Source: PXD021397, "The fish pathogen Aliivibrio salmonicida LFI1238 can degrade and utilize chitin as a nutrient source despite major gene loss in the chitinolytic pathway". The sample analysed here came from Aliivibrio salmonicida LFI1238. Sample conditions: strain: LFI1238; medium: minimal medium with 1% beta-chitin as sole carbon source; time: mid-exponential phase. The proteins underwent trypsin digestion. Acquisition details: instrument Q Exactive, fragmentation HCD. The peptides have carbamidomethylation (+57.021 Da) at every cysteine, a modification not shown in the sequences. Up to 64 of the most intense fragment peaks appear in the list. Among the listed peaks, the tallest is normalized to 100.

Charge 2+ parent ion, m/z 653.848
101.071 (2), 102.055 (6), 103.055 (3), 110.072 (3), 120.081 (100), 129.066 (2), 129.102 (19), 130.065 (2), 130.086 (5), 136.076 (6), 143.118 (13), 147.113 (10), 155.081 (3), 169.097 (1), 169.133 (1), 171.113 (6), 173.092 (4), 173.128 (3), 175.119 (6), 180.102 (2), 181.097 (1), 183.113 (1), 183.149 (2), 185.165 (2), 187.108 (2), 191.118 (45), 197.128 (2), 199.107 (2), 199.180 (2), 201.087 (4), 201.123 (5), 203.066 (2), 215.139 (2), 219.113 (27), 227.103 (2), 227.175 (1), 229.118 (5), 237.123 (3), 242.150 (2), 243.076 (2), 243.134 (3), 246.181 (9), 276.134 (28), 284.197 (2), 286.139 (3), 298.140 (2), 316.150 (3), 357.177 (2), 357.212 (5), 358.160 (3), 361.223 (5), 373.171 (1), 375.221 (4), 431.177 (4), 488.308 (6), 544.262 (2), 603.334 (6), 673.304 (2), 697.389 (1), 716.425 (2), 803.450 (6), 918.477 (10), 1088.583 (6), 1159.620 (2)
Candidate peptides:
#1 FAGLDSIDIEVK: 0.99
Monoisotopic mass: 1305.6816 Da
Explained intensity: 83%
Bond coverage: 10 of 11
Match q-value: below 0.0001
Observed mass: 1305.681 Da
Identified fragments: 101.07 [internal-AG-CO] | 102.06 [imm(E)] | 120.08 [imm(F)] | 129.07 [internal-AG] | 129.10 [y1-H2O] | 130.09 [y1-NH3] | 143.12 [internal-GL-CO] | 147.11 [y1] | 171.11 [internal-GL] | 173.13 [internal-SI-CO] | 183.11 [internal-SI-H2O] | 191.12 [a2] | 201.12 [internal-SI] | 203.07 [internal-DS] | 215.14 [internal-IE-CO] | 219.11 [b2] | 229.12 [internal-LD] | 242.15 [internal-AGL] | 243.13 [internal-IE] | 246.18 [y2] | 276.13 [b3] | 286.14 [internal-GLD] | 298.14 [internal-LDS-H2O] | 316.15 [internal-LDS] | 357.18 [internal-AGLD] | 357.21 [y3-H2O] | 358.16 [internal-DIE] | 373.17 [internal-GLDS] | 375.22 [y3] | 431.18 [internal-DSID] | 488.31 [y4] | 603.33 [y5] | 803.45 [y7] | 918.48 [y8] | 1088.58 [y10] | 1159.62 [y11]